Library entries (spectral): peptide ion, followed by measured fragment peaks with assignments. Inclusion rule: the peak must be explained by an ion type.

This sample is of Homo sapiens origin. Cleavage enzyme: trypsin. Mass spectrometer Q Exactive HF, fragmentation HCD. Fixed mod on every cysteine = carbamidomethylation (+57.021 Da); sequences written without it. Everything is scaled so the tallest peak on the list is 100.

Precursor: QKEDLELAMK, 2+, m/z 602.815
    [129.102,100] y1-H2O
    [130.086,28] y1-NH3
    [147.113,54] y1
    [215.139,6] int(LE-CO)
    [239.150,25] b2-H2O
    [240.134,27] b2-NH3
    [243.134,11] int(LE)
    [278.153,27] y2
    [349.190,16] y3
    [369.177,8] b3-NH3
    [462.276,10] y4
    [484.201,7] b4-NH3
    [538.787,6] y9++
    [539.293,8] y9++ M+1
    [591.321,9] y5
    [593.812,29] parent-H2O++
    [594.308,34] parent-NH3++
    [704.402,11] y6
    [819.429,18] y7
    [909.467,15] b8-H2O
    [948.470,31] y8
ID confidence: confident, 99%